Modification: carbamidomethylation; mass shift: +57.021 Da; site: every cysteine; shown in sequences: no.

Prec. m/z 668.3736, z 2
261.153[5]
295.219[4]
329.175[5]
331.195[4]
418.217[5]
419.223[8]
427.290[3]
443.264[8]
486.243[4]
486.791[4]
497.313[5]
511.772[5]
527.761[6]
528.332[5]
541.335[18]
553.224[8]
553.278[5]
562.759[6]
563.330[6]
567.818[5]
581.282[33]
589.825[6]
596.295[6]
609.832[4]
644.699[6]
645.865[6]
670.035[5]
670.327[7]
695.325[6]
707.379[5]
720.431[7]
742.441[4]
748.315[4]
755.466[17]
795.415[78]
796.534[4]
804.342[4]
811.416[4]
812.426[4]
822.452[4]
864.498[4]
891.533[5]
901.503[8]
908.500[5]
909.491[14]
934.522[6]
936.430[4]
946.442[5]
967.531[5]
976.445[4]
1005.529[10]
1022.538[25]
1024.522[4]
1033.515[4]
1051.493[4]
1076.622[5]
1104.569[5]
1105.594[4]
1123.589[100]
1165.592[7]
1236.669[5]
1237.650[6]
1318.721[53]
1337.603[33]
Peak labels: 418.217 is y3, 581.282 is y4, 795.415 is y5, 908.500 is y6, 1022.538 is y7, 511.772 is y7 2+, 1123.589 is y8, 1236.669 is y9, 541.335 is b5, 755.466 is b6, 1005.529 is y7-NH3, 1105.594 is y8-H2O, 609.832 is y9-H2O 2+, 901.503 is b7-NH3
Matches:
1. VITNLK(hib)YWGR [fairly high, 90%]
Calculated mass: 1334.7347 Da; Share of listed intensity explained: 48%; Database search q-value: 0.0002; Source protein: Exportin-7 (Xpo7, Q9EPK7); Residues: 596-605; Organism: Mus musculus; Order not fixed by the main ion series: W8-R10

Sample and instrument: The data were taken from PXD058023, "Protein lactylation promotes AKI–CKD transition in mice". Source species: Mus musculus. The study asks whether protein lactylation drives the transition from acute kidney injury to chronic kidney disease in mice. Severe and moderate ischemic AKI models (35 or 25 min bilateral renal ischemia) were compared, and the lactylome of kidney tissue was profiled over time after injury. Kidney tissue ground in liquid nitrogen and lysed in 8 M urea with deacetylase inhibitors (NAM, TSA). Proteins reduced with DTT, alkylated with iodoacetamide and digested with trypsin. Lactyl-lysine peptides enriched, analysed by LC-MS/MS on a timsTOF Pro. Sample details: material: kidney. For digestion, trypsin was used. For these measurements the instrument was timsTOF Pro. Where isotope peaks gave a fragment's charge, it was converted to its singly charged m/z.